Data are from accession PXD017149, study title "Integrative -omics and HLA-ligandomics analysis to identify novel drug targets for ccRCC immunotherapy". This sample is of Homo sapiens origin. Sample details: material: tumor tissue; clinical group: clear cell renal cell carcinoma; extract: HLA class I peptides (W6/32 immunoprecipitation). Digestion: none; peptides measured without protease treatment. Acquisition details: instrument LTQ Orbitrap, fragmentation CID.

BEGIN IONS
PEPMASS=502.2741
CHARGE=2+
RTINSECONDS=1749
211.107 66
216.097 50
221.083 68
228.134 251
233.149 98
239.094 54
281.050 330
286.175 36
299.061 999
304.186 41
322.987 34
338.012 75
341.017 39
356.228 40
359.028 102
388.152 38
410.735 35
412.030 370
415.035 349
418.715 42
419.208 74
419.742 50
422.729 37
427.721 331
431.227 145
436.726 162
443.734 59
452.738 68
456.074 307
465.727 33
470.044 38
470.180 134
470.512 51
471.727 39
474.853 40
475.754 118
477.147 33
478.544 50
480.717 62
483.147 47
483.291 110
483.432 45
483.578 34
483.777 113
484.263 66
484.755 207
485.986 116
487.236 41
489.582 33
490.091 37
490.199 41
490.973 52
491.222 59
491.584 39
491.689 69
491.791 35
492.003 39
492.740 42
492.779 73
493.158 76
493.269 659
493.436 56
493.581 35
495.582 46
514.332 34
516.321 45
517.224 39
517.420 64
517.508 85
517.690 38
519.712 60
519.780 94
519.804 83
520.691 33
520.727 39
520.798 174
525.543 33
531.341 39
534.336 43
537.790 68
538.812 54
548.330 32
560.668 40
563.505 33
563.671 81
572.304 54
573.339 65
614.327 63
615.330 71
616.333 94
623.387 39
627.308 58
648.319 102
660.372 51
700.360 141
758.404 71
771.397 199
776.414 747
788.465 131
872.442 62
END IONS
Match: VQKESQATL [confident]
PTMs: none; Molecular formula: C42H74N12O16; Intensity explained: 31%; Cleavages seen: 7 of 8; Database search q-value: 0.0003; Protein: Protein O-GlcNAcase (OGA, O60502); Position in protein: 2-10; Organism: Homo sapiens
Peak labels: y2 at 233.149, y3 at 304.186, y6 at 648.319, y7 at 776.414, y8²⁺ at 452.738, b2 at 228.134, b3 at 356.228, b5 at 572.304, b6 at 700.360, b7 at 771.397, b8 at 872.442, b8²⁺ at 436.726, y3-H2O at 286.175, y7-H2O at 758.404, y8-H2O²⁺ at 443.734, b2-NH3 at 211.107, b8-H2O²⁺ at 427.721, prec-H2O²⁺ at 493.269